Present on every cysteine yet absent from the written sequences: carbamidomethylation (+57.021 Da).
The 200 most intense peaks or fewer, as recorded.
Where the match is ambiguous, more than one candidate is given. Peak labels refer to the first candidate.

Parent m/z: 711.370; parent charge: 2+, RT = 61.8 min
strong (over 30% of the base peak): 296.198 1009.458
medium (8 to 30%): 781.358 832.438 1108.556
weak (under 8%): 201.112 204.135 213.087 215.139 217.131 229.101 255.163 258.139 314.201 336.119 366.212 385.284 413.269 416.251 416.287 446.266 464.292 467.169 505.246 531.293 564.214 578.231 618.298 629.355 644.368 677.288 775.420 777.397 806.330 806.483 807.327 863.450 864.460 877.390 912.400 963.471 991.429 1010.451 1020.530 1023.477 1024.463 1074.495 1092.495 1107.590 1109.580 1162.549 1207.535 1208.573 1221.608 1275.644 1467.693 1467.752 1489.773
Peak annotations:
mz,ion
204.14,y2
446.27,y4
618.30,y6
781.36,y7
912.40,y8
1009.46,y9
505.25,y9++
1108.56,y10
1221.61,y11
314.20,b3
413.27,b4
1275.64,b12
991.43,y9-H2O
296.20,b3-H2O
215.14,int TL
336.12,int YGD
677.29,int PMYGDI
ID: VTLVPMYGDIEGK
Chance of being right: 99%
Modified residues: none; Calculated mass: 1420.7272 Da; Backbone bonds with an ion: 9 of 12; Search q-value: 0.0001; Precursor neutral mass: 1420.725 Da

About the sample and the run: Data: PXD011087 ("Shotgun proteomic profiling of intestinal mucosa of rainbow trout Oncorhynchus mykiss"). The biological material was derived from Oncorhynchus mykiss. The sample: material: posterior intestinal mucosa; treatment: Yersinia ruckeri biotype 1 (CSF007-82) bath exposure; time: 3 days post exposure; extract: FASP tryptic digest. Proteins were digested with trypsin. Run on TripleTOF 5600.